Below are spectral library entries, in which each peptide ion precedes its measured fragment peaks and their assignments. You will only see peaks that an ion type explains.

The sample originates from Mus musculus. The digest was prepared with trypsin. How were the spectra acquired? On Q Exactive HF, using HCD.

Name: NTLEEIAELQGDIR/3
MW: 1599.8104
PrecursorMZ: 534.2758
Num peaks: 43
158.093 35 y1-NH3
173.092 16 int. AE-CO
175.119 257 y1
185.128 25 int. IA
187.144 28 int. TL-CO
188.103 86 a2
197.128 79 int. TL-H2O
198.087 42 b2-H2O
201.086 107 int. AE
215.139 109 int. TL
216.097 113 b2
225.123 39 int. LE-H2O
241.081 24 int. EE-H2O
242.149 45 int. LQ
243.134 107 int. LE
259.091 66 int. EE
271.176 52 y2-NH3
285.652 55 y5-H2O(2+)
288.202 999 y2
301.113 28 int. QGD
311.169 67 b3-H2O
314.170 38 int. EIA
329.182 54 b3
354.165 40 int. LEE-H2O
372.175 115 int. LEE
403.230 40 y3
440.213 31 b4-H2O
441.201 29 b4-NH3
458.223 60 b4
460.250 280 y4
473.223 24 int. TLEE
569.255 77 b5-H2O
570.239 27 b5-NH3
571.283 119 y5-NH3
587.264 102 b5
588.310 432 y5
682.341 35 b6-H2O
700.351 40 b6
701.391 200 y6
754.364 43 b7-NH3
812.423 41 y7-H2O
830.434 105 y7
901.469 90 y8
Confidence: 99%

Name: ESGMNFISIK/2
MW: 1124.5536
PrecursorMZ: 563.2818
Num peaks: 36
120.081 506 imm F
129.102 539 y1-H2O
130.086 565 y1-NH3
147.112 999 y1
161.074 182 int. GM-CO
173.128 246 int. IS-CO
189.068 122 int. GM
189.087 279 a2
199.071 320 b2-H2O
201.122 156 int. IS
217.079 59 b2
233.164 86 int. FI-CO
234.123 249 int. NF-CO
246.090 131 int. MN
256.092 135 b3-H2O
260.196 262 y2
261.158 86 int. FI
262.118 277 int. NF
274.102 117 b3
303.111 146 int. GMN
330.180 166 int. FIS-H2O
347.228 991 y3
348.189 78 int. FIS
375.203 140 int. NFI
387.131 95 b4-H2O
450.177 45 int. GMNF
460.311 396 y4
462.233 71 int. NFIS
501.175 120 b5-H2O
607.378 369 y5
648.244 223 b6-H2O
704.396 130 y6-NH3
721.420 539 y6
852.460 93 y7
909.482 179 y8
996.511 70 y9
Confidence: 99%